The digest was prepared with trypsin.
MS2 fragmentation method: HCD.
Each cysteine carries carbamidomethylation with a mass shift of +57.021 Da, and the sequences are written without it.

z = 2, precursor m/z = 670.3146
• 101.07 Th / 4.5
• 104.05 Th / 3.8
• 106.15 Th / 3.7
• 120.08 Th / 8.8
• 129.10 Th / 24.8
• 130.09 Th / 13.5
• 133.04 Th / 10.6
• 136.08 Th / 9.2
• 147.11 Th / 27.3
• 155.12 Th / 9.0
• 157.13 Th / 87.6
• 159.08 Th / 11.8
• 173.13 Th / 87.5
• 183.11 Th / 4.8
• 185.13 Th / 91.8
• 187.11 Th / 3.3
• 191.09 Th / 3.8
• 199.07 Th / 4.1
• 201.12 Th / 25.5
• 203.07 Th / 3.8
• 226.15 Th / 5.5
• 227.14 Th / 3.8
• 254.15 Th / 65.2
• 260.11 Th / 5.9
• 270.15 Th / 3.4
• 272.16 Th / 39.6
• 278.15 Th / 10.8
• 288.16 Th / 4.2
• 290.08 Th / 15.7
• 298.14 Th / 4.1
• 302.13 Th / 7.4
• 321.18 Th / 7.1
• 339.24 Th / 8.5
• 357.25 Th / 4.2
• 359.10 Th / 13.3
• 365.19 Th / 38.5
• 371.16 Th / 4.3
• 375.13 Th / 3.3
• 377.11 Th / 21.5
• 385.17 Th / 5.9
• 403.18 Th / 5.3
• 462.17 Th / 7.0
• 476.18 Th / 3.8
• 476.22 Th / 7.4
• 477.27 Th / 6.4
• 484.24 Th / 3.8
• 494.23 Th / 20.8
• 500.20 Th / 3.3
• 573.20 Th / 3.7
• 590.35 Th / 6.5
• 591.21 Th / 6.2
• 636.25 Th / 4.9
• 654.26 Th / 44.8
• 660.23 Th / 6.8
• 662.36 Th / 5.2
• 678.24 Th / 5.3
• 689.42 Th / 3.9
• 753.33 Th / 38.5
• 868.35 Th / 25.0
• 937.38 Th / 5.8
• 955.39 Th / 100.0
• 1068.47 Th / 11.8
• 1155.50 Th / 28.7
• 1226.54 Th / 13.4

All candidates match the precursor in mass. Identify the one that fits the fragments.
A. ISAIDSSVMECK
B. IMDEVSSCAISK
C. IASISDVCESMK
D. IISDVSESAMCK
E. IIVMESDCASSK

Option C, IASISDVCESMK. Series b and y, matched ions: 7 for A, 2 for B, 13 for C, 2 for D and 3 for E.

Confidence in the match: 99%
Assigned peaks:
- 147.11: y1 +K
- 278.15: y2 +M
- 365.19: y3 +S
- 494.23: y4 +E
- 654.26: y5 +C
- 753.33: y6 +V
- 868.35: y7 +D
- 955.39: y8 +S
- 1068.47: y9 +I
- 1155.50: y10 +S
- 1226.54: y11 +A
- 185.13: b2 +IA
- 272.16: b3 +S
- 129.10: y1-H2O
- 130.09: y1-NH3
- 476.22: y4-H2O
- 636.25: y5-H2O
- 937.38: y8-H2O
- 254.15: b3-H2O
- 157.13: a2
- 159.08: internal-AS
- 173.13: internal-SI-CO
- 183.11: internal-SI-H2O
- 201.12: internal-SI
- 203.07: internal-SD
- 260.11: internal-VC
- 270.15: internal-SIS-H2O
- 288.16: internal-SIS
- 290.08: internal-CE
- 302.13: internal-SDV
- 359.10: internal-CES-H2O
- 375.13: internal-DVC
- 377.11: internal-CES
- 403.18: internal-SISD
- 462.17: internal-SDVC
- 476.18: internal-VCES
- 104.05: M immonium
- 133.04: C(cam) immonium